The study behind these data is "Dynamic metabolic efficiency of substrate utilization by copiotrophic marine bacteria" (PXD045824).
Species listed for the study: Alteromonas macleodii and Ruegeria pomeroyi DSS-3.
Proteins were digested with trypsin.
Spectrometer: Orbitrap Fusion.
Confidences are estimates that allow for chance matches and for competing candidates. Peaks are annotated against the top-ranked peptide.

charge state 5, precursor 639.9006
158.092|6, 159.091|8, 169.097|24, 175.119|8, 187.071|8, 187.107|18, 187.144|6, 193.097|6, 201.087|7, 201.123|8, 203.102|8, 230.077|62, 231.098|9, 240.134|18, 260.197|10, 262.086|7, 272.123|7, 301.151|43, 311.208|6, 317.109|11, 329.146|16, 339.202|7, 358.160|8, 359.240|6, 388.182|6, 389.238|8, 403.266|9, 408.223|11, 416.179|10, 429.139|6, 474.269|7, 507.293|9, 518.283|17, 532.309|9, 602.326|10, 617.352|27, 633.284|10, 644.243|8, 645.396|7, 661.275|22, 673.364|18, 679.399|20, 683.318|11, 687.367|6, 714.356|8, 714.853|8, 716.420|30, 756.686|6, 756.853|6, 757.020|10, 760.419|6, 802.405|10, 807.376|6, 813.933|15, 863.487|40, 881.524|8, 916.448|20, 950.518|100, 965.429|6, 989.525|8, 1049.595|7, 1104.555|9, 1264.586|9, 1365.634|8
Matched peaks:
403.266	y4
532.309	y5 +E
645.396	y6 +I
760.419	y7 +D
989.525	y9 +TQ
1104.555	y10 +D
1264.586	y11 +C(+57.02)
1365.634	y12 +T
683.318	y12++
756.853	y13++ +F
807.376	y14++ +T
965.429	y17++ +NSD
756.686	y21+++
201.123	b2 +VT
661.275	b5 +C(+57.02)NW
633.284	a5
159.091	W immonium
757.020	y21+++ isotope
Match: VTC(+57.02)NWVPAPAAVNSDTFTC(+57.02)DTQDIEGAKK (confidence 0.99)
Modifications: carbamidomethylation on C3 and carbamidomethylation on C19 | Formula: C136H211N37O48S2 | Theoretical neutral mass: 3194.4649 Da | Matched intensity: 18% | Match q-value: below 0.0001 | Protein: Peptide/opine/nickel uptake family ABC transporter, periplasmic substrate-binding protein (SPO2814, Q5LPN4) | Taxon: Ruegeria pomeroyi | Measured neutral mass: 3194.467 Da | Stretches of unproven order: V1-T2, C3-W5, V6-A8, P9-V12, N13-D15, T21-Q22, G26-K29
Looks chimeric with: TEAEAVGETLNEAQDLAR, charge 3, m/z 639.64; its peaks: y1 175.119, b2 231.098, y3 359.240, y4 474.269, y5 602.326, y6 673.364, y7 802.405, y8 916.448